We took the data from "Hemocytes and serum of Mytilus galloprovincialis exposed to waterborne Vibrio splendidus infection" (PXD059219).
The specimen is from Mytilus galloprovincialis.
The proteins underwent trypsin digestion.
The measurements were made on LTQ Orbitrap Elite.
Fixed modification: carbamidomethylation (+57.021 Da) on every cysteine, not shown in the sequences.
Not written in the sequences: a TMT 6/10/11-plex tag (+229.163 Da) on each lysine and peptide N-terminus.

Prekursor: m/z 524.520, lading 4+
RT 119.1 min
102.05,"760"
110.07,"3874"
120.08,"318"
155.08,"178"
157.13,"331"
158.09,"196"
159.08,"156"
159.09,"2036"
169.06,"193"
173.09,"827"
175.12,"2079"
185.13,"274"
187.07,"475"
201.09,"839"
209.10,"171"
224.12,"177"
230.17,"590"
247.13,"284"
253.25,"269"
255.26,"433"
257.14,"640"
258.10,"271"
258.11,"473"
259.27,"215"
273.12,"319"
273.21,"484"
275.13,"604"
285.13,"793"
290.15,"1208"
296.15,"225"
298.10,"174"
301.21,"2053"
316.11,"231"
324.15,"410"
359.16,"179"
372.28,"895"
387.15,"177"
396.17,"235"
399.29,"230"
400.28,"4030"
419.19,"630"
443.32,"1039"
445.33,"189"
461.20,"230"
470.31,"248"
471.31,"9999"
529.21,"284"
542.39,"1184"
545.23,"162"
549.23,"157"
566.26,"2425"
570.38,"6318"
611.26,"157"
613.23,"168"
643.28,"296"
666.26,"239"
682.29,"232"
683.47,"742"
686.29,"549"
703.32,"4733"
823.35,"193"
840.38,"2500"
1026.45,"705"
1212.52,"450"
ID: AVAVIAEGEWHHFEDR
Probability: 0.99
Alternatives: none in contention
Modified residues: only the fixed ones
Molecular formula: C92[13C]4H140N25[15N]O27
Monoisotopic mass: 2094.0486 Da
Bond coverage: 13 of 15
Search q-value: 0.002
Protein match: LKD-rich protein-1 (A0A0K0YB29)
Protein positions: 165-180
Species: Mytilus galloprovincialis
Order not fixed by the main ion series: A6-E7, G8-E9
Assigned peaks:
102.05,"760" imm E
110.07,"3874" imm H
120.08,"318" imm F
155.08,"178" unknown
157.13,"331" int. IA-CO
158.09,"196" y1-NH3
159.08,"156" int. EG-CO
159.09,"2036" imm W
169.06,"193" int. EG-H2O
173.09,"827" int. AE-CO
175.12,"2079" y1
185.13,"274" int. IA
187.07,"475" int. EG
201.09,"839" int. AE
209.10,"171" unknown
224.12,"177" unknown
230.17,"590" whole tag
247.13,"284" int. HH-CO
253.25,"269" unknown
255.26,"433" unknown
257.14,"640" int. HF-CO
258.10,"271" unknown
258.11,"473" int. AEG
259.27,"215" unknown
273.12,"319" y2-NH3
273.21,"484" a1
275.13,"604" int. HH
285.13,"793" int. HF
290.15,"1208" y2
296.15,"225" int. WH-CO
298.10,"174" int. EGE-H2O
301.21,"2053" b1
316.11,"231" int. EGE
324.15,"410" int. WH
359.16,"179" unknown
372.28,"895" a2
387.15,"177" int. AEGE
396.17,"235" unknown
399.29,"230" unknown
400.28,"4030" b2
419.19,"630" y3
443.32,"1039" a3
445.33,"189" unknown
461.20,"230" int. WHH
470.31,"248" unknown
471.31,"9999" b3
529.21,"284" int. HFED
542.39,"1184" a4
545.23,"162" unknown
549.23,"157" y4-NH3
566.26,"2425" y4
570.38,"6318" b4
611.26,"157" unknown
613.23,"168" unknown
643.28,"296" unknown
666.26,"239" unknown
682.29,"232" unknown
683.47,"742" b5
686.29,"549" y5-NH3
703.32,"4733" y5
823.35,"193" y6-NH3
840.38,"2500" y6
1026.45,"705" y7
1212.52,"450" y9